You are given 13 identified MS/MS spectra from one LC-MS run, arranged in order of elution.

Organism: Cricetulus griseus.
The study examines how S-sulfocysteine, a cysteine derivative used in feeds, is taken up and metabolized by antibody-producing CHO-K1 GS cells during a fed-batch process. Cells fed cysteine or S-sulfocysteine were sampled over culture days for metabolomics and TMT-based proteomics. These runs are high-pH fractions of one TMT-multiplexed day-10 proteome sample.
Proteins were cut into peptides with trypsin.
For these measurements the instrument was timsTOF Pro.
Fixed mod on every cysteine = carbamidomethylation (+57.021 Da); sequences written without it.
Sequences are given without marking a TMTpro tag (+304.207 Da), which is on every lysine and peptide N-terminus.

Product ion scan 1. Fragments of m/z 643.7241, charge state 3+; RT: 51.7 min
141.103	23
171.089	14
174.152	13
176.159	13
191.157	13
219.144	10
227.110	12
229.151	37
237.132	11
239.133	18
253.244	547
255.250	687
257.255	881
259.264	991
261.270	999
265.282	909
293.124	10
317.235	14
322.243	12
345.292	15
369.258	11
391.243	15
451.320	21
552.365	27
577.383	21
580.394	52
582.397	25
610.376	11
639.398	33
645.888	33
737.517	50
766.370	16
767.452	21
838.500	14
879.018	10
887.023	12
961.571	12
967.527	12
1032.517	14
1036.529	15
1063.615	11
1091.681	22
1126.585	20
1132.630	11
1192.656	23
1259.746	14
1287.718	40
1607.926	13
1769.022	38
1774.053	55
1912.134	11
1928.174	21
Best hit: KPQEAQSTK
ID confidence: good
Runners-up: -
Fragment annotation:
369.258 → b1(2+)
451.320 → y1
552.365 → y2
639.398 → y3
645.888 → b6(2+)
737.517 → b1
767.452 → y4
838.500 → y5
967.527 → y6
1091.681 → b4
1192.656 → y8

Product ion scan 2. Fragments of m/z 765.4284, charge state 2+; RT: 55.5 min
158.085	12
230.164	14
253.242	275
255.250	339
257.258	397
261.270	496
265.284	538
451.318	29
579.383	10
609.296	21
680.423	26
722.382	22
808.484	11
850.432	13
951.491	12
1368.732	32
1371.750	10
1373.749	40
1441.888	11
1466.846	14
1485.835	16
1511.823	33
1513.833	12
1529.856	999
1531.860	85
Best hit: SGCIQTQK
ID confidence: good
Runners-up: -
Fragment annotation:
451.318 → y1
579.383 → y2
609.296 → b3
680.423 → y3
722.382 → b4
808.484 → y4
850.432 → b5
951.491 → b6
1529.856 → prec

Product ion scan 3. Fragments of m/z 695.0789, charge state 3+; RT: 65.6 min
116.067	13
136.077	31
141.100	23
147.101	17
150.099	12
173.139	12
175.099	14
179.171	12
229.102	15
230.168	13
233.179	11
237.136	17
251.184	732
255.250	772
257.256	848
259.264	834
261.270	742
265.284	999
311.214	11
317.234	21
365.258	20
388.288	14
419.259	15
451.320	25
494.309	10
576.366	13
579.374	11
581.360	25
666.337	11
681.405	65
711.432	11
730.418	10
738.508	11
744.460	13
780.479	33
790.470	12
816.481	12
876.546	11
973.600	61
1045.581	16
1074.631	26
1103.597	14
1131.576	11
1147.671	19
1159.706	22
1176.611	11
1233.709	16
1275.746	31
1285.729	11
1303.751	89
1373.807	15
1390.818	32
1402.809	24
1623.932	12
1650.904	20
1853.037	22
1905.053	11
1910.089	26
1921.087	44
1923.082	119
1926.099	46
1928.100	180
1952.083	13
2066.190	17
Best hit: KYSSTQVTEK
ID confidence: good
Runners-up: -
Fragment annotation:
136.077 → Imm-Y
451.320 → y1
494.309 → b3(2+)
681.405 → y3
780.479 → y4
1074.631 → b4
1275.746 → a6
1285.729 → b6-H2O
1303.751 → b6
1402.809 → b7

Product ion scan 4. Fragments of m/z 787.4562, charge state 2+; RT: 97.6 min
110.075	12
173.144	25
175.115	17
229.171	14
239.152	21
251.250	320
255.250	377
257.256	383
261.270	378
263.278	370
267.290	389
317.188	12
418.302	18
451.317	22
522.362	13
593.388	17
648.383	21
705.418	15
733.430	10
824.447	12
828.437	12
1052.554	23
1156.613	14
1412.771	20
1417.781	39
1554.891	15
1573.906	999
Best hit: ITEGFEAAK
ID confidence: good
Runners-up: -
Fragment annotation:
418.302 → b1
451.317 → y1
522.362 → y2
593.388 → y3
648.383 → b3
705.418 → b4
1052.554 → b7
1156.613 → y8
1573.906 → prec

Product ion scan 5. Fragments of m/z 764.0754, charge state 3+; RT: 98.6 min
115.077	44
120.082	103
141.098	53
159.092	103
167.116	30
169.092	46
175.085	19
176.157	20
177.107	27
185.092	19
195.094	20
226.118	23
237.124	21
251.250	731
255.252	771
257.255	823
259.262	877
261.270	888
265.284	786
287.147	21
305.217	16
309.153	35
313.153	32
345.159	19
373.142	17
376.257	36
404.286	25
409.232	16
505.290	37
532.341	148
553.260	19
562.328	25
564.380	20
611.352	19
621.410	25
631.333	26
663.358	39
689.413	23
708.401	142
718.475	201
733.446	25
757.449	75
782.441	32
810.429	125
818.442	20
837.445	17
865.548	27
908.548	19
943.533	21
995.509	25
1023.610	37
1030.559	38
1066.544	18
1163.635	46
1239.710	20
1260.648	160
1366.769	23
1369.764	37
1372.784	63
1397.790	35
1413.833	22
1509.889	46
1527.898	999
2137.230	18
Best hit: VQPQWSPPAGTEPCK
ID confidence: good
Runners-up: -
Fragment annotation:
159.092 → Imm-W
404.286 → b1
532.341 → b2
611.352 → y2
708.401 → y3
757.449 → b4
837.445 → y4
943.533 → b5
995.509 → y6
1030.559 → b6
1066.544 → y7
1260.648 → y9

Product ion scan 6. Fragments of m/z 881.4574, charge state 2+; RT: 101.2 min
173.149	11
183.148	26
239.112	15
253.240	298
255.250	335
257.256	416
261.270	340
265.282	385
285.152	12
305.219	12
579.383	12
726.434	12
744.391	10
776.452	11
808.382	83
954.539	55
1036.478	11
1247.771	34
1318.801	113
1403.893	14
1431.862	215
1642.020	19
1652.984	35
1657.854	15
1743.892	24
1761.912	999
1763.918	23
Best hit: CEVDPMFQK
ID confidence: good
Runners-up: -
Fragment annotation:
579.383 → y2
726.434 → y3
808.382 → b4
954.539 → y5
1036.478 → b6
1761.912 → prec

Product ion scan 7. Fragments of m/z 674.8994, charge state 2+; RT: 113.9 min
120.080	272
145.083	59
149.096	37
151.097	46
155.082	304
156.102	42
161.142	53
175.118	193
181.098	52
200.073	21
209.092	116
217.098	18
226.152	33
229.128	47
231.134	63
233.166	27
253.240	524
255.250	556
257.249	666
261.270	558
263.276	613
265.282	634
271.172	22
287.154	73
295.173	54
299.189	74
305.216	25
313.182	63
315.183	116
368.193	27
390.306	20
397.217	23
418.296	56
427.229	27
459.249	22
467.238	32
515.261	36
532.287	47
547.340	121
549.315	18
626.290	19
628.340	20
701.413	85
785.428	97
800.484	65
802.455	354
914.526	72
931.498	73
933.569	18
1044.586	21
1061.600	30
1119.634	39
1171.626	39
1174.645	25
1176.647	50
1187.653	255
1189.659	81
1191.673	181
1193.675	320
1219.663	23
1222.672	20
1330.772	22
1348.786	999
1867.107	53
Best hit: IEPGVNFLR
ID confidence: firm
Runners-up: -
Fragment annotation:
120.080 → Imm-F
175.118 → y1
271.172 → y2-NH3
305.216 → cleaved tag
390.306 → a1
418.296 → b1
532.287 → y4-NH3
547.340 → b2
549.315 → y4
701.413 → b4
785.428 → y7-NH3
800.484 → b5
802.455 → y7
914.526 → b6
931.498 → y8
1061.600 → b7
1348.786 → prec

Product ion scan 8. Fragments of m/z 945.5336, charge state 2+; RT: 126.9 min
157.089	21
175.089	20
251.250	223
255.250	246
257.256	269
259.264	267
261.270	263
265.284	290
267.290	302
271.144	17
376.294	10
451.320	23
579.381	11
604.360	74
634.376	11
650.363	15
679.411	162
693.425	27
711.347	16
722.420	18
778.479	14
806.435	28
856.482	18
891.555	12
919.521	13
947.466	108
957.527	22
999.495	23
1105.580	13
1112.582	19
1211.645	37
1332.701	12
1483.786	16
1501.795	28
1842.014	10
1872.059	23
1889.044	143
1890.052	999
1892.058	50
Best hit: ESLSYDLVPMK
ID confidence: good
Runners-up: -
Fragment annotation:
451.320 → y1
634.376 → b3
679.411 → y3
778.479 → y4
891.555 → y5
999.495 → b6
1112.582 → b7
1211.645 → b8
1890.052 → prec

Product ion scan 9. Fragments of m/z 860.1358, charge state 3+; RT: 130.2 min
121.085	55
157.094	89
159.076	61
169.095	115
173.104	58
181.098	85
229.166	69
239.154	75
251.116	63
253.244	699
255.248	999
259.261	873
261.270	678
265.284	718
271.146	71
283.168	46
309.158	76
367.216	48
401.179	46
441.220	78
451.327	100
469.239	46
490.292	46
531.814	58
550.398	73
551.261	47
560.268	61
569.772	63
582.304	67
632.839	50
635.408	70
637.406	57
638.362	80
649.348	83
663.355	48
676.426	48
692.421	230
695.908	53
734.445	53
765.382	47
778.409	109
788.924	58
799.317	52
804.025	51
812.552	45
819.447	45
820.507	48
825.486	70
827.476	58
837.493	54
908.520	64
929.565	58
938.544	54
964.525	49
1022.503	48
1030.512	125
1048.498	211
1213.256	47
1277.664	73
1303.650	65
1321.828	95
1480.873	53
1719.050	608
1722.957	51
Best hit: EQSEPFPALPTLGSQGPSK
ID confidence: good
Runners-up: -
Fragment annotation:
451.327 → y1
635.408 → y3
638.362 → y10(2+)
649.348 → b3
692.421 → y4
964.525 → y7
1022.503 → b6

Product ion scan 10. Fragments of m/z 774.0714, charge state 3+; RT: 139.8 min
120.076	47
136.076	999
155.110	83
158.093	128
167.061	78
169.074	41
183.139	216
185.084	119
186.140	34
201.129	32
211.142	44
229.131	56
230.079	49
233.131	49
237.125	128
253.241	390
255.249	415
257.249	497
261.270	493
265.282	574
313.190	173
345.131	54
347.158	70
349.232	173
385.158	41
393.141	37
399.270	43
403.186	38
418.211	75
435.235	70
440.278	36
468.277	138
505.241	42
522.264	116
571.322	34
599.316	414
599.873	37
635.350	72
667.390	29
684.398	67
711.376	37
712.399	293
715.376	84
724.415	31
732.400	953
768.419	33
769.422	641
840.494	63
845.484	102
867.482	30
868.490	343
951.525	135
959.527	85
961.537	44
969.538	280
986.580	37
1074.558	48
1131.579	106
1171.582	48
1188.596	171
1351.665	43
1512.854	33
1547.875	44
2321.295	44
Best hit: YMIGVTYGGDNIPLSPYR
ID confidence: firm
Runners-up: -
Fragment annotation:
136.076 → Imm-Y
158.093 → y1-NH3
211.142 → internal IP
393.141 → internal YGGD
418.211 → y3-NH3
435.235 → y3
440.278 → a1
468.277 → b1
505.241 → y4-NH3
522.264 → y4
571.322 → a2
599.316 → b2
635.350 → y5
684.398 → a3
712.399 → b3
715.376 → y6-NH3
732.400 → y6
769.422 → b4
840.494 → a5
845.484 → y7
868.490 → b5
951.525 → b6-H2O
959.527 → y8
969.538 → b6
1074.558 → y9
1131.579 → y10
1171.582 → y11-NH3
1188.596 → y11
1351.665 → y12

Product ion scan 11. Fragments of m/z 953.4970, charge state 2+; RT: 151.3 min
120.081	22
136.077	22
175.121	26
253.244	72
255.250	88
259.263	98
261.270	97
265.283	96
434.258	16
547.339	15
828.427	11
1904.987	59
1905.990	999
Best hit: ELPTAFDYIEFTR
ID confidence: good
Runners-up: -
Fragment annotation:
120.081 → Imm-F
136.077 → Imm-Y
175.121 → y1
434.258 → b1
547.339 → b2
828.427 → y6
1905.990 → prec

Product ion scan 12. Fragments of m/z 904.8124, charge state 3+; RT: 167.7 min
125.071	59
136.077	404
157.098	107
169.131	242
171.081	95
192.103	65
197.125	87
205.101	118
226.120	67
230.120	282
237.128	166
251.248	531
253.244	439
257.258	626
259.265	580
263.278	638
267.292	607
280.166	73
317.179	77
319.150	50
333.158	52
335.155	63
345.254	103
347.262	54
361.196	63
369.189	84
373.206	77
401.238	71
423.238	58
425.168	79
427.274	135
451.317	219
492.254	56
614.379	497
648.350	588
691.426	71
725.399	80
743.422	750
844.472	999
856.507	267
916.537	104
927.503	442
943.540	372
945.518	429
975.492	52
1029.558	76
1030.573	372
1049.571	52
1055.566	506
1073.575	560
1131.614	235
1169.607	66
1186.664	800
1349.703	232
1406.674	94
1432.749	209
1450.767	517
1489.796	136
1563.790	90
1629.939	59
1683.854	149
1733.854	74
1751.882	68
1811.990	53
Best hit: EVDPVTQLYTMTSSLEYK
ID confidence: firm
Runners-up: -
Fragment annotation:
136.077 → Imm-Y
451.317 → y1
614.379 → y2
648.350 → b3
743.422 → y3
844.472 → b5
856.507 → y4
927.503 → b6-H2O
943.540 → y5
945.518 → b6
1030.573 → y6
1055.566 → b7-H2O
1073.575 → b7
1131.614 → y7
1186.664 → b8
1349.703 → b9
1432.749 → b10-H2O
1450.767 → b10
1563.790 → b11-H2O
1751.882 → b13-H2O

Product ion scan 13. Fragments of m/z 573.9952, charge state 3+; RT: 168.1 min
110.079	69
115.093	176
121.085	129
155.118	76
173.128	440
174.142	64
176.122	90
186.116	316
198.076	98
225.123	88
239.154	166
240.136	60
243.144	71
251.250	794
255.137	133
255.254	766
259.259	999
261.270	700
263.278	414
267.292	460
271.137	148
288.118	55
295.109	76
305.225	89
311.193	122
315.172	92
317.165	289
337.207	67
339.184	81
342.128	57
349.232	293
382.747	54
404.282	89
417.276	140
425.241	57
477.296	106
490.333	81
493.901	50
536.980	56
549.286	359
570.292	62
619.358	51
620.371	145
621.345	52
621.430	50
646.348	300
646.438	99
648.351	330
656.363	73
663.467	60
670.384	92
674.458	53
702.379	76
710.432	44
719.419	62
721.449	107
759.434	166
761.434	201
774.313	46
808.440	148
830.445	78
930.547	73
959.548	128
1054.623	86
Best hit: EDVLSLLETLQR
ID confidence: good
Runners-up: -
Fragment annotation:
549.286 → b2
646.348 → y5
648.351 → b3
759.434 → y6
761.434 → b4
959.548 → y8
1054.623 → y9-H2O